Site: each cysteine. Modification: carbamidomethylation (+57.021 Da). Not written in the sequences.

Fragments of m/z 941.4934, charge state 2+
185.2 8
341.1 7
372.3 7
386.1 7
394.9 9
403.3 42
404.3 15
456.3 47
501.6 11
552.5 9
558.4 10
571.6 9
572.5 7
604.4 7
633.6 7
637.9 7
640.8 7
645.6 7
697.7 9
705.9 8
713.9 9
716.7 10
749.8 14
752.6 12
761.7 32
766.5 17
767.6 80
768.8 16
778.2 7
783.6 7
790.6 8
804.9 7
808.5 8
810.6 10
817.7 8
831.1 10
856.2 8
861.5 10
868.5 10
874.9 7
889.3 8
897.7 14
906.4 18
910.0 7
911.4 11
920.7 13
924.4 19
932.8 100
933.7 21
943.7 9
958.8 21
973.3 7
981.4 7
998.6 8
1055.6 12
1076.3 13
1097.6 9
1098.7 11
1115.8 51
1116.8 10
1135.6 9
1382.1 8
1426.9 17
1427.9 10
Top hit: RASGERETLDPVDLPAR [high, 90%]
PTMs: none; Formula: C78H132N26O28; Calculated mass: 1880.9704 Da; Error: +1.0 ppm; Matched intensity: 46%; Backbone bonds with an ion: 5 of 16; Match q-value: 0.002; Precursor neutral mass: 1880.972 Da
Peak annotations: 456.3: y(4), 571.6: y(5) +D, 767.6: y(7) +PV, 1382.1: y(12), 372.3: b(4), 501.6: b(5) +E, 1115.8: b(10), 558.4: b(10)^2+, 1426.9: b(13) +PVD, 604.4: y(11)-18^2+, 640.8: b(6)-17, 1098.7: b(10)-17, 761.7: b(14)-18^2+, 932.8: precursor-18^2+, 768.8: y(7) 13C, 1116.8: b(10) 13C, 1427.9: b(13) 13C

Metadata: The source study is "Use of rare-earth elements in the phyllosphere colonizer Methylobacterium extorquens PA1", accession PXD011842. Sample organism: Methylorubrum extorquens PA1. Sample conditions: strain: PA1; material: bacterial cells. The proteins underwent trypsin digestion. Spectra were recorded on Orbitrap Fusion using HCD fragmentation. The fragment scans are low resolution (about ±0.5 m/z).